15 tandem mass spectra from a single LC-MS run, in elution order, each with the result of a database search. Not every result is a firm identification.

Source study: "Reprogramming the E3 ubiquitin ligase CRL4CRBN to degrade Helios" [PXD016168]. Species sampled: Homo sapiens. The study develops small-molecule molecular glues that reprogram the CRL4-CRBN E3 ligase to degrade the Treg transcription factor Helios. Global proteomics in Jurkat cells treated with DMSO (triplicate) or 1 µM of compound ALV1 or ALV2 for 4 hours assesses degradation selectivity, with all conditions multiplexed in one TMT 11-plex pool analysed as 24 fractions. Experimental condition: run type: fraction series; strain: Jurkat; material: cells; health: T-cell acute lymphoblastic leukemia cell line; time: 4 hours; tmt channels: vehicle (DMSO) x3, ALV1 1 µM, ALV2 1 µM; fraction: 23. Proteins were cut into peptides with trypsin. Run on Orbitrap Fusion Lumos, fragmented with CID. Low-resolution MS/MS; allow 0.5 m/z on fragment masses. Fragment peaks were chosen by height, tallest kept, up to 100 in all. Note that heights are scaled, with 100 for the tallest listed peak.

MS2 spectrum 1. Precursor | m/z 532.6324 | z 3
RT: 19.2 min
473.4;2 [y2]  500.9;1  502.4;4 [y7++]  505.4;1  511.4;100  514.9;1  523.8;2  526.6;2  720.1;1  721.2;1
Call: (tmt)-M(ox)SELSSSRPK(tmt) (tentative)
Observed mass: 1594.875 Da

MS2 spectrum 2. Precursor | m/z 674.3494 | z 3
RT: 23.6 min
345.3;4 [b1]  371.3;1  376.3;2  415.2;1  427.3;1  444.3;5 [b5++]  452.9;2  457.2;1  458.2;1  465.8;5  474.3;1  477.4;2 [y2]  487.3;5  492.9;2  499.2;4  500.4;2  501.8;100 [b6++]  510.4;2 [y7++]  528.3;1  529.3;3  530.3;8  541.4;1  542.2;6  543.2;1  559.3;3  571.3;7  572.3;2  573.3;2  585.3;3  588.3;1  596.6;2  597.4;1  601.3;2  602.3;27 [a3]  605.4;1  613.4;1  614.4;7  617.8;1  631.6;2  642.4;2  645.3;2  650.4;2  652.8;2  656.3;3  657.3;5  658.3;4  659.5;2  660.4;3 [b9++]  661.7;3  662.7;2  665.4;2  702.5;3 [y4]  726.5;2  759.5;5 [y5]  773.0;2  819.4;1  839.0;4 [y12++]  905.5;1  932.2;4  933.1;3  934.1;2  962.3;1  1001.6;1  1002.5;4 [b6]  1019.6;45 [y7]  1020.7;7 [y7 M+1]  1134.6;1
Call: (tmt)-DERQEDPYGPQTK(tmt) (firm)
Molecular formula: C81[13C]8H139N21[15N]2O30; Precursor mass error: -0.2 ppm; Explained intensity: 62%; Cleavages seen: 6 of 12; Protein match: NF-kappa-B-repressing factor (NKRF, O15226); Observed mass: 2020.026 Da

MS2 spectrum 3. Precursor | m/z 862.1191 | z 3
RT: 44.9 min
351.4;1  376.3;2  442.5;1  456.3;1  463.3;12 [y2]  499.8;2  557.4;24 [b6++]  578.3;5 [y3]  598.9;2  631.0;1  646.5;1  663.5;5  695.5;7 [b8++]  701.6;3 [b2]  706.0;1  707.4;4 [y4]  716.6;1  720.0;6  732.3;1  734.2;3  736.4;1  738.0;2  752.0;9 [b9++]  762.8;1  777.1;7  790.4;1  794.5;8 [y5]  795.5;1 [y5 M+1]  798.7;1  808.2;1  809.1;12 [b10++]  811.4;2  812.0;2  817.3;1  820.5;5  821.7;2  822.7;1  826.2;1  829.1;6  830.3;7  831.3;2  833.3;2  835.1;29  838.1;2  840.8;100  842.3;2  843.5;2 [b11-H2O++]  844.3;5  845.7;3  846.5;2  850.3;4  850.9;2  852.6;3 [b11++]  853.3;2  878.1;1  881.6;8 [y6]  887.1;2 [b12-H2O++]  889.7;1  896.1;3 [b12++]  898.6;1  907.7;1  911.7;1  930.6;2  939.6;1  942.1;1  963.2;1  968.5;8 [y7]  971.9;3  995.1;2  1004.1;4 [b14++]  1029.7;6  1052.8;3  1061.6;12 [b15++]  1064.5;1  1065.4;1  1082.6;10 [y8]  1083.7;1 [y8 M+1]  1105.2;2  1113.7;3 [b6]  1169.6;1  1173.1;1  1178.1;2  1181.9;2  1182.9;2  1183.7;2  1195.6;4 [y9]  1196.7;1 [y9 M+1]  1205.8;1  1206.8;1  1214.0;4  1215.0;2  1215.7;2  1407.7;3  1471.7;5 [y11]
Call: (tmt)-NK(tmt)PLSDM(ox)ELNSSSEDSK(tmt) (firm)
Molecular formula: C99[13C]12H185N24[15N]3O40S; Precursor mass error: +1.9 ppm; Explained intensity: 35%; Cleavages seen: 10 of 16; Protein match: Zinc finger protein 609 (ZNF609, O15014); Observed mass: 2583.335 Da

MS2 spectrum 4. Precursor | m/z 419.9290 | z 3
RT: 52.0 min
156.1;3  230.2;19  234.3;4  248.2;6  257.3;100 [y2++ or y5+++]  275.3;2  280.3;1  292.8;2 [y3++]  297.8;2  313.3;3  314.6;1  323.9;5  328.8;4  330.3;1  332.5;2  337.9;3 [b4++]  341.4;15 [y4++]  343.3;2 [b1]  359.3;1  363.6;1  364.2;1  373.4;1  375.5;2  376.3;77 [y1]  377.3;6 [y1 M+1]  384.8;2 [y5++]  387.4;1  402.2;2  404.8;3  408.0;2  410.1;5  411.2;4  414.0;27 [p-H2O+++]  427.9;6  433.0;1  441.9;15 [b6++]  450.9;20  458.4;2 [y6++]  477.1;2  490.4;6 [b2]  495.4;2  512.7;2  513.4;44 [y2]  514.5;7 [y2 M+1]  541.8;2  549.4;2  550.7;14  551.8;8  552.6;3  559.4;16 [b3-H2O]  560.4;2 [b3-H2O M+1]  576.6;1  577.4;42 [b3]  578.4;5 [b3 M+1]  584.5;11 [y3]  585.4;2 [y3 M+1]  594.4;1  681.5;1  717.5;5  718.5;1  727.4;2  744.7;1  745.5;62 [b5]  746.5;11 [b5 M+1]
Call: (tmt)-LFSPAHK(tmt) (firm)
Molecular formula: C54[13C]8H98N12[15N]2O13; Precursor mass error: +0.4 ppm; Explained intensity: 75%; Cleavages seen: 6 of 6; Protein match: Endonuclease 8-like 3 (NEIL3, Q8TAT5); Observed mass: 1256.765 Da

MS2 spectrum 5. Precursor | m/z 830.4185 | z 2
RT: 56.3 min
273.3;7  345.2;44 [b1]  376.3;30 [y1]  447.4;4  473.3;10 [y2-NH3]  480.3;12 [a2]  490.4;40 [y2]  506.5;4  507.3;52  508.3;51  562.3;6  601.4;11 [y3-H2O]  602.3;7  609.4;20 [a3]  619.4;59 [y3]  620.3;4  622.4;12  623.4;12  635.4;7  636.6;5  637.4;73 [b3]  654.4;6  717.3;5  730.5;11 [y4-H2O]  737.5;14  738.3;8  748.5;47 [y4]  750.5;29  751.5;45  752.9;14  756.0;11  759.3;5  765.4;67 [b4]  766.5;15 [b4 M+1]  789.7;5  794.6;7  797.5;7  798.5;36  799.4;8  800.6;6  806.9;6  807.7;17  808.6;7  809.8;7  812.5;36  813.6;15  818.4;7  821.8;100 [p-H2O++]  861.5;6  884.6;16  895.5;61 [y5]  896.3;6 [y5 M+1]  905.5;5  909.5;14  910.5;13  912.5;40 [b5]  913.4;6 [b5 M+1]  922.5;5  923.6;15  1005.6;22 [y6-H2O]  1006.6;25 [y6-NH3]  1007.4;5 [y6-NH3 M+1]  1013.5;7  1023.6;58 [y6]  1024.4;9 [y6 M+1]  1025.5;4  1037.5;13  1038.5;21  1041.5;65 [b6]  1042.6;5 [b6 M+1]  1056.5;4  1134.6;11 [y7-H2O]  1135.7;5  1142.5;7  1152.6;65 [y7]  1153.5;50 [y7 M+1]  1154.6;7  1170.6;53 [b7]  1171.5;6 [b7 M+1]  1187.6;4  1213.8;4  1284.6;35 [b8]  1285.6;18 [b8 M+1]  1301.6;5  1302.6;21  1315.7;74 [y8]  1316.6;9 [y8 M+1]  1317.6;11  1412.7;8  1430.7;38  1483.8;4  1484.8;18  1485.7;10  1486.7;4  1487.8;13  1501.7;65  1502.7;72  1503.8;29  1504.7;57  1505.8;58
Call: (tmt)-DYEQFEENK(tmt) (firm)
Molecular formula: C68[13C]8H112N14[15N]2O25; Precursor mass error: +1.9 ppm; Explained intensity: 53%; Cleavages seen: 8 of 8; Protein match: E3 ubiquitin-protein ligase MSL2 (MSL2, Q9HCI7); Observed mass: 1658.822 Da

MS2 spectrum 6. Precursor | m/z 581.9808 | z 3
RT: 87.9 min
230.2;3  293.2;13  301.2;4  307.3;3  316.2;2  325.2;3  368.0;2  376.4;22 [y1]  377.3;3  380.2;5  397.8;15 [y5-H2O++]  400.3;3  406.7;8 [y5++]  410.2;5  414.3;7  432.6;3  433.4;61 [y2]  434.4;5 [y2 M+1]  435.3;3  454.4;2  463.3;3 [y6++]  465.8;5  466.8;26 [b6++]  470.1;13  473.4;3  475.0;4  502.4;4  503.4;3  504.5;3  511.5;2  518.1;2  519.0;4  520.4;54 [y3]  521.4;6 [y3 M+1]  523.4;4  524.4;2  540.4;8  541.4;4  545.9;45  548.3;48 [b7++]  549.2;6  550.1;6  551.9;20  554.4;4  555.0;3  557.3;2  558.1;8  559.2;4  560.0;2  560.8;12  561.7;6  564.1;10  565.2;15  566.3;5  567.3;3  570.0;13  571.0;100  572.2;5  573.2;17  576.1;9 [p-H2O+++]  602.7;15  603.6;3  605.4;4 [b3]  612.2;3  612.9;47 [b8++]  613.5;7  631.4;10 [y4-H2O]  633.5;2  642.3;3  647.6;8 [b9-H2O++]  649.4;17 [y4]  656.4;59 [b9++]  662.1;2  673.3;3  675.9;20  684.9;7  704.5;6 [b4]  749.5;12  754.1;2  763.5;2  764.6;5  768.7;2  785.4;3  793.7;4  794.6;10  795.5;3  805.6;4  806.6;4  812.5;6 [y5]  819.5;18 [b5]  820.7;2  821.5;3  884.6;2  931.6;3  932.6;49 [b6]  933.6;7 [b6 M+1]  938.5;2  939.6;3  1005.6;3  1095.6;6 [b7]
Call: (tmt)-M(ox)VEVDIYESGK(tmt) (firm)
Molecular formula: C71[13C]8H128N14[15N]2O25S; Precursor mass error: +2.3 ppm; Explained intensity: 47%; Cleavages seen: 8 of 10; Protein match: Threonylcarbamoyladenosine tRNA methylthiotransferase (CDKAL1, Q5VV42); Observed mass: 1742.921 Da

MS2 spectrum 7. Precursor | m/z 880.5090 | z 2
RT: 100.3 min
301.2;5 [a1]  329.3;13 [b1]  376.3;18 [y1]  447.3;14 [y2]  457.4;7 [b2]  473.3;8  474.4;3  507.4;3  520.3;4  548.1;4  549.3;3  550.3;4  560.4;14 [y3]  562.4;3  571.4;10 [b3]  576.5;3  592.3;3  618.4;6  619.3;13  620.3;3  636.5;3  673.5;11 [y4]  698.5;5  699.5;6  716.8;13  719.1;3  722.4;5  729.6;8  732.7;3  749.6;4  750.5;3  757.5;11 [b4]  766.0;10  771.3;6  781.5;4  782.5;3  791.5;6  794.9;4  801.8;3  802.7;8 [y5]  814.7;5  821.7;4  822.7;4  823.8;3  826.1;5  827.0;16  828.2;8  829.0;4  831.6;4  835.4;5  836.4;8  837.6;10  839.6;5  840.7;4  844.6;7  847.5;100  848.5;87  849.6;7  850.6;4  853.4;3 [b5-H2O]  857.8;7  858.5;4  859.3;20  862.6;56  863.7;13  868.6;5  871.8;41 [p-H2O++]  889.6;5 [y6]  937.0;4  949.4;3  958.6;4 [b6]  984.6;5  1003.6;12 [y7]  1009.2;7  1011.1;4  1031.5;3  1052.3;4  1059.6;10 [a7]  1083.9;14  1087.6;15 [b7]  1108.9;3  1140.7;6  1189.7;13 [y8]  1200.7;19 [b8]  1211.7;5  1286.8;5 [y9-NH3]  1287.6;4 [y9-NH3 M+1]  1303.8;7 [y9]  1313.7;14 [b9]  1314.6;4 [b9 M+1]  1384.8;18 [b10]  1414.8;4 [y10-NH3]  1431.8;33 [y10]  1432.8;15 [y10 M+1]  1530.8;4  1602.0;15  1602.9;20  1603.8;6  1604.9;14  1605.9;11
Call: (tmt)-VQNWNSEILAK(tmt) (firm)
Molecular formula: C74[13C]8H132N18[15N]2O22; Precursor mass error: +0.0 ppm; Explained intensity: 33%; Cleavages seen: 10 of 10; Protein match: G-protein-signaling modulator 2 (GPSM2, P81274); Observed mass: 1759.003 Da

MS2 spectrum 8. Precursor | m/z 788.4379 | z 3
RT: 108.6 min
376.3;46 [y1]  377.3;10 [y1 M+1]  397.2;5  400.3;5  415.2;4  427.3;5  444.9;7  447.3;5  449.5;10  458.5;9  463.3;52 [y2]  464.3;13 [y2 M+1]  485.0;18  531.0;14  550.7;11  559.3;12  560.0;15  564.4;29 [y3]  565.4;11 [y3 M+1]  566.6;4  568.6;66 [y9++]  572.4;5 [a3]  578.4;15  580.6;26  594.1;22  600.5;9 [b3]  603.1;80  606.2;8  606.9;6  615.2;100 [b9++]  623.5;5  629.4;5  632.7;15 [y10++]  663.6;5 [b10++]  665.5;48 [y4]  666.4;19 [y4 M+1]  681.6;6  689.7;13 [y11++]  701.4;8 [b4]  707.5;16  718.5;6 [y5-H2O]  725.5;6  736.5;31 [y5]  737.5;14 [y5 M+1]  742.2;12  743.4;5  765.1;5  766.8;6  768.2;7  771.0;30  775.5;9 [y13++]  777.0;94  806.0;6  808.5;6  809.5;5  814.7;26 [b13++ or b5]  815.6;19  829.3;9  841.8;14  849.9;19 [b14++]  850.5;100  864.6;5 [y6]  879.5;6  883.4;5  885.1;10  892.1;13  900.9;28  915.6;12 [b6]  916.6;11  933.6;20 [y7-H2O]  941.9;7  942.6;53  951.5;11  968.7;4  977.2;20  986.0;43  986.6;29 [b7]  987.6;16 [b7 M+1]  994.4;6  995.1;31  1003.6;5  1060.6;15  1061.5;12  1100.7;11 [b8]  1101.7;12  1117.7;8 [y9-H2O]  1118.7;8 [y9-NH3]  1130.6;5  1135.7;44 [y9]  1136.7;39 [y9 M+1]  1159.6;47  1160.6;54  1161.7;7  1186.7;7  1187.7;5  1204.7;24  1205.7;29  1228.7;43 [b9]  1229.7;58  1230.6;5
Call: (tmt)-LAWTLTANQPSSQATTSK(tmt) (firm)
Molecular formula: C98[13C]8H173N25[15N]2O33; Precursor mass error: +0.9 ppm; Explained intensity: 40%; Cleavages seen: 14 of 17; Protein match: Gamma-tubulin complex component 3 (TUBGCP3, Q96CW5); Observed mass: 2362.292 Da

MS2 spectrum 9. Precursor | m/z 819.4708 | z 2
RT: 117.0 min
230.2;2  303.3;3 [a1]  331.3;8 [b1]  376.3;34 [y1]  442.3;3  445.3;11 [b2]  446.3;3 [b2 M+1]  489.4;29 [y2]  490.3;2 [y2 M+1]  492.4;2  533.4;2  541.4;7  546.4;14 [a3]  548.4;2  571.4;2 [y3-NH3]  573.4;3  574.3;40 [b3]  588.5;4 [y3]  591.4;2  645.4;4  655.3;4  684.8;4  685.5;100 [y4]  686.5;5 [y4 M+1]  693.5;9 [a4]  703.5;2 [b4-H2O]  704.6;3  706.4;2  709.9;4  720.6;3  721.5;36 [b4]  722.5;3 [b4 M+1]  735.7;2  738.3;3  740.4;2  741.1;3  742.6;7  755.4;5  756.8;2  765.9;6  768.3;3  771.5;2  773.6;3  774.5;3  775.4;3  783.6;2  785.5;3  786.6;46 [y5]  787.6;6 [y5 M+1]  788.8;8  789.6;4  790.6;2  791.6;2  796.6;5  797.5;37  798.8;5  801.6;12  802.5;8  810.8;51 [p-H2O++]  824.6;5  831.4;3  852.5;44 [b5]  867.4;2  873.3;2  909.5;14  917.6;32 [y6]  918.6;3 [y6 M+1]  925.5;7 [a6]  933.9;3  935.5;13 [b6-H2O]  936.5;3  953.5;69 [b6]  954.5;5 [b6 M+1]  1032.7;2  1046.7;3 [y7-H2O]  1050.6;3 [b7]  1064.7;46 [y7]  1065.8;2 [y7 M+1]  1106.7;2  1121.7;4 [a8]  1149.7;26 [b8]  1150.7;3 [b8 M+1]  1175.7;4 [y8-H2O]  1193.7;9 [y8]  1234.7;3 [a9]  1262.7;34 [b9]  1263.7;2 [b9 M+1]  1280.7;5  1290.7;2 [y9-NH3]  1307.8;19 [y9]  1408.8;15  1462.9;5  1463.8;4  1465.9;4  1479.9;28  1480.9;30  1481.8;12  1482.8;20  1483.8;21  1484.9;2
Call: (tmt)-TNEFMTPVLK(tmt) (firm)
Molecular formula: C69[13C]8H126N14[15N]2O20S; Precursor mass error: +0.4 ppm; Explained intensity: 67%; Cleavages seen: 9 of 9; Protein match: Ubiquitin-like-conjugating enzyme ATG10 (ATG10, Q9H0Y0); Observed mass: 1636.927 Da

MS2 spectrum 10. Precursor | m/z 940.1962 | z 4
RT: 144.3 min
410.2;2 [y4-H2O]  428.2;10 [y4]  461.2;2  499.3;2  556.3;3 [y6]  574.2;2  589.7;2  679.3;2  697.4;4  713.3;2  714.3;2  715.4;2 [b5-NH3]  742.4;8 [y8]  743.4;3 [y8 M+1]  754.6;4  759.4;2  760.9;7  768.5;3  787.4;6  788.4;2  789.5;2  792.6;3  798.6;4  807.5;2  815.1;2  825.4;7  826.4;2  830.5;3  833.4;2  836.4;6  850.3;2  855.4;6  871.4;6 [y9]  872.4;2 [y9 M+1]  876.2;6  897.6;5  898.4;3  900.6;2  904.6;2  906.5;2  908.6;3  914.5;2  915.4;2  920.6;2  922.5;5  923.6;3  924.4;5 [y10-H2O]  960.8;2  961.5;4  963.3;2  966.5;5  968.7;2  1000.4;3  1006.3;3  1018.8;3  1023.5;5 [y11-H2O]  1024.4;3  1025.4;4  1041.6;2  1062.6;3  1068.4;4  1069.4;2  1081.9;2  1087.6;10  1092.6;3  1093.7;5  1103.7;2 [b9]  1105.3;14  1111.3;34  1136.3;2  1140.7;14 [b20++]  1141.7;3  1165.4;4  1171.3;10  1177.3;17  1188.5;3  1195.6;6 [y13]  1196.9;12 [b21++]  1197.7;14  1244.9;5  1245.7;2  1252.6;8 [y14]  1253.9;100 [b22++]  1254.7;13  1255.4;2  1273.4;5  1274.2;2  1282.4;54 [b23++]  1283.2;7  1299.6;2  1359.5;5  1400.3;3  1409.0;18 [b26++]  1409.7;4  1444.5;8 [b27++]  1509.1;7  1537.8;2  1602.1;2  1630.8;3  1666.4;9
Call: (tmt)-DDQGSTVGNGDQHPLGLDEDLLGPGVAEGEGAPTPN (firm)
Molecular formula: C154[13C]4H246N43[15N]O62; Precursor mass error: +0.1 ppm; Explained intensity: 43%; Cleavages seen: 10 of 35; Protein match: Phosphatidylserine synthase 2 (PTDSS2, Q9BVG9); Observed mass: 3756.756 Da

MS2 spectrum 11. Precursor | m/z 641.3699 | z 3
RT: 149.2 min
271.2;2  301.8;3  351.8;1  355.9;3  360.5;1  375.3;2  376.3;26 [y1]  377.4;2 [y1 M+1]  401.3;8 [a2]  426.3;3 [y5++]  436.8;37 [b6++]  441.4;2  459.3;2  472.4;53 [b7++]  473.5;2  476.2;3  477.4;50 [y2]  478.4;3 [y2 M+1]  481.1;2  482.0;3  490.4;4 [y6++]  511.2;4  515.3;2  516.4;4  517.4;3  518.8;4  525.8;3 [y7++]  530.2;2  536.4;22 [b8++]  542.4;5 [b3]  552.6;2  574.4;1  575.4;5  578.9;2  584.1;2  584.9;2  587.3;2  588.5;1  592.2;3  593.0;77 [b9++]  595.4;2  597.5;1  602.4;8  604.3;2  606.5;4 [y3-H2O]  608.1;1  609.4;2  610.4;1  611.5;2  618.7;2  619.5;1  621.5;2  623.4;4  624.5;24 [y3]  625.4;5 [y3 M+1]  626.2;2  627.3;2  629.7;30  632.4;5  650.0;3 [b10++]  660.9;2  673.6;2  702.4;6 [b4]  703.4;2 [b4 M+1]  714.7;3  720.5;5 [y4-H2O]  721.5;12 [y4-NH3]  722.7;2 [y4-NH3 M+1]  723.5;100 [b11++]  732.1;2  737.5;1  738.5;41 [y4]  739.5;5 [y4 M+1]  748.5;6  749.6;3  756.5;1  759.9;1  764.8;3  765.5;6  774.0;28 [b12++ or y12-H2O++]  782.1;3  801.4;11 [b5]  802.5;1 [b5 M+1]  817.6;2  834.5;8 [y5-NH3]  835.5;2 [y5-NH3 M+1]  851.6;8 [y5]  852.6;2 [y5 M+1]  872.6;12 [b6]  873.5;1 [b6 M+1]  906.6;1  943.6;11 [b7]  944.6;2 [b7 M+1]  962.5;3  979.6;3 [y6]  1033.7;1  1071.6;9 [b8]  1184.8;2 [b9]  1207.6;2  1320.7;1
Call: (tmt)-QALC(cam)VAAQLNFTK(tmt) (firm)
Molecular formula: C80[13C]8H146N20[15N]2O23S; Precursor mass error: +0.9 ppm; Explained intensity: 77%; Cleavages seen: 10 of 12; Protein match: Elongator complex protein 1 (ELP1, O95163); Observed mass: 1921.088 Da

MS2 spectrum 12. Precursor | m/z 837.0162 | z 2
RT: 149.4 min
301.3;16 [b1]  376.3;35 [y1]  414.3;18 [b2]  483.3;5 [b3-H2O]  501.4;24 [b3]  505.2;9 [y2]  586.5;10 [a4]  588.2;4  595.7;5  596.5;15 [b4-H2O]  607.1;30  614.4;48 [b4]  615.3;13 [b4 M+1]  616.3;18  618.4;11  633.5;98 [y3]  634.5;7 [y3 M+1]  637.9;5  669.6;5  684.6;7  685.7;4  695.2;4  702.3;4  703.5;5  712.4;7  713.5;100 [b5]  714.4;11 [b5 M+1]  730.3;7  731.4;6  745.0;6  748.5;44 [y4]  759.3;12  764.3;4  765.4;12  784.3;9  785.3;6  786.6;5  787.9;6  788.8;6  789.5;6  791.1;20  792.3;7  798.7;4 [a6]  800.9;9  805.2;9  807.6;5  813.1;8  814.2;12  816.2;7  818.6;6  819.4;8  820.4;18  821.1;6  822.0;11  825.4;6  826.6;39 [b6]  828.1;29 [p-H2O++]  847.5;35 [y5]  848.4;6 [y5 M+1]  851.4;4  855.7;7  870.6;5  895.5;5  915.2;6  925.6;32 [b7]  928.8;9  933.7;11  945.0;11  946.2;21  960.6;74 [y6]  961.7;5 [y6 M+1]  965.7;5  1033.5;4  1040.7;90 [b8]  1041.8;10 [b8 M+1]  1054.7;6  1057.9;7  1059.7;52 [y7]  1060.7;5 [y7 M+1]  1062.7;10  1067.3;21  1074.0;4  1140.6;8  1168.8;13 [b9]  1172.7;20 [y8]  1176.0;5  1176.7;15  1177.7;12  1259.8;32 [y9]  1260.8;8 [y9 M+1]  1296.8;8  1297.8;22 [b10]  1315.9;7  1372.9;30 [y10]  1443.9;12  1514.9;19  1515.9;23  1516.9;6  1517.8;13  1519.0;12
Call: (tmt)-ALSLVIVDQEK(tmt) (firm)
Molecular formula: C70[13C]8H135N15[15N]2O22; Precursor mass error: +0.1 ppm; Explained intensity: 61%; Cleavages seen: 10 of 10; Protein match: Structure-specific endonuclease subunit EME1 (EME1, Q96AY2); Observed mass: 1672.018 Da

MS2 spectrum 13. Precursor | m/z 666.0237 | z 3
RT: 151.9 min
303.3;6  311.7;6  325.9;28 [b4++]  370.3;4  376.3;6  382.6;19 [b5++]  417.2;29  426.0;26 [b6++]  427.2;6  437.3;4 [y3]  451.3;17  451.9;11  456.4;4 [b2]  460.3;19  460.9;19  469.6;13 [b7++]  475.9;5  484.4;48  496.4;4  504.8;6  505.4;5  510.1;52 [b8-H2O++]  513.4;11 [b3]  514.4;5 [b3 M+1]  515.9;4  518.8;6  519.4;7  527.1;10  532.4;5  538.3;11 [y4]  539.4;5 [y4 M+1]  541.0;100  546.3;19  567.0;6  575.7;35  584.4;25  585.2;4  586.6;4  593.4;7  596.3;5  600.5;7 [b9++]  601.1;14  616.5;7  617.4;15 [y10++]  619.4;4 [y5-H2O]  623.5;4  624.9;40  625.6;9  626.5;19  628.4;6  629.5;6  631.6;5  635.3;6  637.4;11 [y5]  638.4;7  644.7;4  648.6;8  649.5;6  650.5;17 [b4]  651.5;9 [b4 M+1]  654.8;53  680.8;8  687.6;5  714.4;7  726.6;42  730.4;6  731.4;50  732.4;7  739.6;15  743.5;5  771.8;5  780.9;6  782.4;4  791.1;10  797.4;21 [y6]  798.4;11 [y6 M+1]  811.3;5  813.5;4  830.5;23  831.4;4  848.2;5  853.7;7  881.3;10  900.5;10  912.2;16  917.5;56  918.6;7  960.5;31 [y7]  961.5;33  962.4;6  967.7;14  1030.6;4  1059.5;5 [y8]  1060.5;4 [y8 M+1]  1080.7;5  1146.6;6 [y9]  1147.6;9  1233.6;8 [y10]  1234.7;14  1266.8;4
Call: (tmt)-ILGHLSSVYC(cam)VTFDR (firm)
Molecular formula: C87[13C]4H143N22[15N]O25S; Precursor mass error: +2.1 ppm; Explained intensity: 24%; Cleavages seen: 11 of 14; Protein match: PH-interacting protein (PHIP, Q8WWQ0); Observed mass: 1995.049 Da

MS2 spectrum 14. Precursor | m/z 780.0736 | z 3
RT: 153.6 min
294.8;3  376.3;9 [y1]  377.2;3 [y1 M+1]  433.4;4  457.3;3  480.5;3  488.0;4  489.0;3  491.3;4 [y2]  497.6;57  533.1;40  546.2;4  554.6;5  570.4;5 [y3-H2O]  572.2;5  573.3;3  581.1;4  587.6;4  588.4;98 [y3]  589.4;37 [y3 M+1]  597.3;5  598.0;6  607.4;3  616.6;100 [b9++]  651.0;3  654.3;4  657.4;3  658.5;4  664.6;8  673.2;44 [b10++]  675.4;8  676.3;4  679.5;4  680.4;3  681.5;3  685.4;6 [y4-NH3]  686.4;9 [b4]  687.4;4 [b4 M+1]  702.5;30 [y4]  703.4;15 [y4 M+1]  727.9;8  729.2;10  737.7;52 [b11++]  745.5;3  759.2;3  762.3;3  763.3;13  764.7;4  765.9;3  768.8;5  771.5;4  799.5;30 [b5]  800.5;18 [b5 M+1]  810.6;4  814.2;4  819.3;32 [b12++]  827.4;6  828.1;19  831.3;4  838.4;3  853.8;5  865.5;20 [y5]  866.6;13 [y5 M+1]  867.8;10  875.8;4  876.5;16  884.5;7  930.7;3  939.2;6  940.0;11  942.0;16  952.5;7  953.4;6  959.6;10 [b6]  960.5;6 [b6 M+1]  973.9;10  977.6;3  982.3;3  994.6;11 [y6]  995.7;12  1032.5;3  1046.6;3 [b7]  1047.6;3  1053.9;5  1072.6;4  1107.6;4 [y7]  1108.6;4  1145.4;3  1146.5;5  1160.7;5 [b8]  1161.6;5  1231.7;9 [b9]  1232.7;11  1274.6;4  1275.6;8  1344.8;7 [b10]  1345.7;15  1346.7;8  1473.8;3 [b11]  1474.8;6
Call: (tmt)-DIDLIC(cam)SNALEYNPDK(tmt) (firm)
Molecular formula: C96[13C]8H166N22[15N]2O34S; Precursor mass error: +2.6 ppm; Explained intensity: 54%; Cleavages seen: 12 of 15; Protein match: ATPase family AAA domain-containing protein 2B (ATAD2B, Q9ULI0); Observed mass: 2337.199 Da

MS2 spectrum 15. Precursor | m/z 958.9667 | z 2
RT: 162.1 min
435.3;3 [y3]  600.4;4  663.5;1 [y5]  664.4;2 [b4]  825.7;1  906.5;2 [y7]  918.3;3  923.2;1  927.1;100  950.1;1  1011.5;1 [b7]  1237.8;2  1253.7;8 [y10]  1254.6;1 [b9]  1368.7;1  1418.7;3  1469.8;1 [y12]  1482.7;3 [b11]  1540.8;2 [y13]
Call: (tmt)-M(ox)ATDFAENELDLFR (good)
Molecular formula: C81[13C]4H130N19[15N]O28S; Precursor mass error: -0.0 ppm; Explained intensity: 17%; Cleavages seen: 6 of 13; Protein match: Non-structural maintenance of chromosomes element 1 homolog (NSMCE1, Q8WV22); Observed mass: 1915.919 Da